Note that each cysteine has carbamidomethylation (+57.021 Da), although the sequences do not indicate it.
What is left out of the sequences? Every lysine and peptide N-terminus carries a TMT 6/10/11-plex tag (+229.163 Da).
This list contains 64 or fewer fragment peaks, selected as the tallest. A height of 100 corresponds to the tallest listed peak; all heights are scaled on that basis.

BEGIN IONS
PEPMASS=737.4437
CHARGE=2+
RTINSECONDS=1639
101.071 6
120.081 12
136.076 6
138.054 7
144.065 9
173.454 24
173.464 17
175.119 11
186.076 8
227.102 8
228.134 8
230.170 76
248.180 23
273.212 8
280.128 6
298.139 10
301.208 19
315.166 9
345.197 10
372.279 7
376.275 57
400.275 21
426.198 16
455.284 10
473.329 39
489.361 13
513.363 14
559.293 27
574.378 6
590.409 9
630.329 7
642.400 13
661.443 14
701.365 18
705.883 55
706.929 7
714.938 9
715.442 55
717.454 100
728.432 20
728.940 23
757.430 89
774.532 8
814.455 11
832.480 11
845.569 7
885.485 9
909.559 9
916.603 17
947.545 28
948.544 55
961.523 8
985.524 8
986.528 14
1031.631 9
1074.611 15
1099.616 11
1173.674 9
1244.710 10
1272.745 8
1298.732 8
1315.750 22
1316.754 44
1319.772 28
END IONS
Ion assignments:
m/z 230.170: whole tag
m/z 273.212: a(1)
m/z 301.208: b(1)
m/z 372.279: a(2)
m/z 376.275: y(1)
m/z 400.275: b(2)
m/z 489.361: y(2)
m/z 513.363: b(3)
m/z 642.400: b(4)
m/z 717.454: y(4)
m/z 728.432: p-H2O++
m/z 728.940: p-H2O++ M+1
m/z 757.430: b(5)
m/z 832.480: y(5)
m/z 961.523: y(6)
m/z 985.524: b(7)
m/z 1074.611: y(7)
m/z 1173.674: y(8)
First choice: AVLEDPMLK, almost certain, 99%
Molecular formula: C61[13C]8H118N12[15N]2O18S
Calculated mass: 1472.8678 Da
Error: +3.4 ppm
Source protein: Phosphatidylinositol 3-kinase catalytic subunit type 3 (PIK3C3, Q8NEB9)
Residues whose order the peaks leave open: P6-M7

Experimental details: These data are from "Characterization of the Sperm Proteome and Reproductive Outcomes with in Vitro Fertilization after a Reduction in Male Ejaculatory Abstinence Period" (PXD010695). organism=Homo sapiens. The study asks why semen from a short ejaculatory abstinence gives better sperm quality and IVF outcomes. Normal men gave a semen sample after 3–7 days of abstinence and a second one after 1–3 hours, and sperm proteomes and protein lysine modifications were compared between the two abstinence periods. Sample conditions: material: sperm from semen; clinical group: normal. Proteins were proteolysed with trypsin. For these measurements the instrument was Orbitrap Fusion and fragmentation was done by HCD.